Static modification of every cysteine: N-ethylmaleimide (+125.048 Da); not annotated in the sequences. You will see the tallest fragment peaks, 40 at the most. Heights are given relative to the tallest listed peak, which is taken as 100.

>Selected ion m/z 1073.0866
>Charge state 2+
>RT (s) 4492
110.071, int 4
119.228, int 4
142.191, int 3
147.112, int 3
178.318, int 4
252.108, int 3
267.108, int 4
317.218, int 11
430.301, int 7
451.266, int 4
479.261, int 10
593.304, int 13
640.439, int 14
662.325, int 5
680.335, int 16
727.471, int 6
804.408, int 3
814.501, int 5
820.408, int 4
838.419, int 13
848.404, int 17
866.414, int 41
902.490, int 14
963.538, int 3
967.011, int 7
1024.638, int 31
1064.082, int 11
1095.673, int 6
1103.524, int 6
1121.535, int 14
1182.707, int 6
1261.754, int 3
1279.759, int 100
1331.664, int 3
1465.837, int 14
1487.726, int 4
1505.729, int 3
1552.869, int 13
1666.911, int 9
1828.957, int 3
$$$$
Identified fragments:
y1+ 147.11
y3+ 317.22
y4+ 430.30
y6+ 640.44
y7+ 727.47
y8+ 814.50
y10+ 1024.64
y11+ 1095.67
y12+ 1182.71
y13+ 1279.76
y14+ 1465.84
y15+ 1552.87
y16+ 1666.91
y17++ 902.49
y18++ 967.01
b4+ 479.26
b5+ 593.30
b6+ 680.34
b7+ 866.41
b10+ 1121.54
b12+ 1331.66
b14+ 1505.73
b17+ 1828.96
y13-H2O+ 1261.75
b6-H2O+ 662.33
b7-H2O+ 848.40
b10-H2O+ 1103.52
b14-H2O+ 1487.73
a4+ 451.27
a7+ 838.42
prec-H2O++ 1064.08
int HN 252.11
int EH 267.11
imm. H 110.07
Interpretation: LVEHNSWPSAPLSSPIIGLK (0.99)
Modified residues: none
Molecular formula: C99H157N25O28
Monoisotopic mass: 2144.1630 Da
Mass error: -2.0 ppm

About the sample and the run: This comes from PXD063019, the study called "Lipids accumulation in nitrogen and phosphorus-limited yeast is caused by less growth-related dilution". The study's record names Yarrowia lipolytica and Rhodotorula toruloides. Conditions of this sample: strain: IFO0880; material: cells; method: label-free data-dependent acquisition, Orbitrap Fusion Lumos. The enzyme used for digestion was trypsin. Fragmentation used: HCD.